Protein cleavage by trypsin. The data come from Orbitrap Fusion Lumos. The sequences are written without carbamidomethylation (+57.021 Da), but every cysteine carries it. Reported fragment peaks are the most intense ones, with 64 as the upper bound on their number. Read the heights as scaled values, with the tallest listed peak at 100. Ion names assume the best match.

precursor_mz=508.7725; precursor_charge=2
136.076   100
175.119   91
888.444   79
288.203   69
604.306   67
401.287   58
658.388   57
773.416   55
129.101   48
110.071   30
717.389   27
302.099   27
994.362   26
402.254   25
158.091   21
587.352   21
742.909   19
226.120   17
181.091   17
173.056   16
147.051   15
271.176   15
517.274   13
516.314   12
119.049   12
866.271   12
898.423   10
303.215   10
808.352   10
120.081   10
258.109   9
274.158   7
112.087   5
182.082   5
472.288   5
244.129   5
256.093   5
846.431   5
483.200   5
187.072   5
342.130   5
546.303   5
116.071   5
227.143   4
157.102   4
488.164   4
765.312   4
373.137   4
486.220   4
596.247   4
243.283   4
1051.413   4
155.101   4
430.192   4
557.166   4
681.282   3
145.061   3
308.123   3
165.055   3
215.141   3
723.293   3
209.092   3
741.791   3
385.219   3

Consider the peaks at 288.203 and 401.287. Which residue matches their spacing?
Measured gap 113.084 versus residue mass 113.084: a match to leucine or isoleucine (L/I).

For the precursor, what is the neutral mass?
Evaluating 2 × (m/z − 1.00728) gives 1015.530 Da.

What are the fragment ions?
y1 +R = 175.119, y2 +I = 288.203, y3 +L = 401.287, y4 +D = 516.314, y5 +A = 587.352, y6 +A = 658.388, y7 +D = 773.416, y8 +D = 888.444, b2 +KD = 244.129, b4 +DA = 430.192, y1-NH3 = 158.091, y2-NH3 = 271.176, b2-H2O = 226.120, b3-NH3 = 342.130, int DA = 187.072, int DAA = 258.109, int DDA = 302.099, int DDAA = 373.137, imm R-NH3 = 112.087

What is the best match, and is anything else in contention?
{"KDDAADLIR": "99%"}

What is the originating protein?
Ecp2 effector protein-like domain-containing protein (CB0940_10038, A0A2G5HUF3, Cercospora beticola), residues 107 to 115.

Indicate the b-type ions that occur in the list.
b2 and b4.